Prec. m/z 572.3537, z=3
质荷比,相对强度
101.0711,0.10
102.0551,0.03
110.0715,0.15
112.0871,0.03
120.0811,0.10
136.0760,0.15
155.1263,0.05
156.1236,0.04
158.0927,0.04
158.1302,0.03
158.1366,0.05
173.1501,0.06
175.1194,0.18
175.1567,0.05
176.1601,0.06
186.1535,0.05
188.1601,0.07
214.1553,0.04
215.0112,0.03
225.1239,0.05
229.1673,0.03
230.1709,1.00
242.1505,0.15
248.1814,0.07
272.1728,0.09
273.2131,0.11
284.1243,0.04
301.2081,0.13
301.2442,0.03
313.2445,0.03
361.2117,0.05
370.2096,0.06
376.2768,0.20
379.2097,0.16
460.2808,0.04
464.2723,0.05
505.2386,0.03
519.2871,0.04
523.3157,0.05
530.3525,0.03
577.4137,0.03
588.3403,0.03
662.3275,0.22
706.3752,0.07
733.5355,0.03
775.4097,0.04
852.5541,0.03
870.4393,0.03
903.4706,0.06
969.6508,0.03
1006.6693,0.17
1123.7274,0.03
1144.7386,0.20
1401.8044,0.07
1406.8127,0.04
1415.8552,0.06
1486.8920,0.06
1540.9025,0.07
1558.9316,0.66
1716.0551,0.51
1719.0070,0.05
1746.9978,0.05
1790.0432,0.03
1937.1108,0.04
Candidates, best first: {"(tmt)-AYQNYIK(tmt)K(tmt)": "90%"}
PTMs: a TMT 6/10/11-plex tag on the N-terminus, a TMT 6/10/11-plex tag on K7 and a TMT 6/10/11-plex tag on K8 | Chemical formula: C72[13C]12H134N15[15N]3O19 | Precursor error: +0.4 ppm | Matched intensity: 29% | Cleavages seen: 6 of 7 | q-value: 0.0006 | Protein: Neprilysin (MME, P08473) | Position in protein: 661-668 | Measured neutral mass: 1714.039 Da
Matched peaks: 230.17 [tag ion] | 376.28 [y1] | 136.08 [Imm-Y] | 301.21 [b1] | 273.21 [a1] | 101.07 [Imm-Q] | 706.38 [b4] | 464.27 [b2] | 733.54 [y2] | 1123.73 [y5]

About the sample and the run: The material is from Homo sapiens. Human iPSC-derived alveolar epithelial type 2 cells (iAEC2s) engineered with a doxycycline-inducible oncogenic KRAS G12D cassette were used to model the earliest events of lung adenocarcinoma initiation. Dox-exposed and vehicle-exposed cells were compared by TMT-labelled deep proteomics and phosphoproteomics; all eight samples were pooled in one TMT set, so every run holds both conditions. Digestion protease: trypsin. Instrument = Q Exactive HF-X. Note that fragments of known charge are reported as if singly charged.